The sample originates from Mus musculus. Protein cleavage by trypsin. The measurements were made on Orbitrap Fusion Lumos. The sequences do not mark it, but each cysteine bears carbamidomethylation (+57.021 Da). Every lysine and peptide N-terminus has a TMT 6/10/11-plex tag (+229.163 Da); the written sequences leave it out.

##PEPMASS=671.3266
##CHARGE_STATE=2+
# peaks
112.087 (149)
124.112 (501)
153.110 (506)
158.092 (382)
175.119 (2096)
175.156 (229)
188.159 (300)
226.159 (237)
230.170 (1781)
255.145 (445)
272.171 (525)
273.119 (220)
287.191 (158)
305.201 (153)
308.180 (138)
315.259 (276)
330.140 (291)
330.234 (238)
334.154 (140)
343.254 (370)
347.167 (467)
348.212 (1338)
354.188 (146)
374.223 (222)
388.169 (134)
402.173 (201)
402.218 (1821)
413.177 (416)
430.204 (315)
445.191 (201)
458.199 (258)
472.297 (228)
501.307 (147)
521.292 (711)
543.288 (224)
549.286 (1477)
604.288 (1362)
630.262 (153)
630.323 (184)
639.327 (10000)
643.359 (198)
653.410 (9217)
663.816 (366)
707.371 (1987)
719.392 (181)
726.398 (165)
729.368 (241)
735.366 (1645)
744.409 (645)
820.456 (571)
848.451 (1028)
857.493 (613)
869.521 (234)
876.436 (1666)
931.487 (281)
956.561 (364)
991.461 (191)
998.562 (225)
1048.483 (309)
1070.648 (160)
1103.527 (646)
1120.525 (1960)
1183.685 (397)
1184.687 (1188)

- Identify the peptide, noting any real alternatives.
  GDFWLM[Oxidation]GDR
How sure: 99%

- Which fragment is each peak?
  parent-CH4SO++	639.33
y1	175.12
a4	707.37
b2	402.22
cleaved tag	230.17
y7-CH4SO	876.44
b4	735.37
b3	549.29
b5	848.45
a3	521.29
b8-CH4SO	1103.53
a5	820.46
y3	347.17
y1-NH3	158.09
y4-CH4SO	430.20
y3-NH3	330.14
b6-CH4SO	931.49
y6-CH4SO	729.37
y5-CH4SO	543.29
a2	374.22
y2-NH3	273.12
y8-CH4SO	991.46
b1	287.19
imm(R-NH3)	112.09

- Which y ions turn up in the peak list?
  y1 and y3.

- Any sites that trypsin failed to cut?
  None present.

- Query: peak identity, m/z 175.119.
  The identity of the m/z 175.119 peak is y1: the last residue (R), charge 1+.

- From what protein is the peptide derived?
  Acyl-coenzyme A synthetase ACSM2, mitochondrial (Acsm2, Q8K0L3), residues 440 to 448.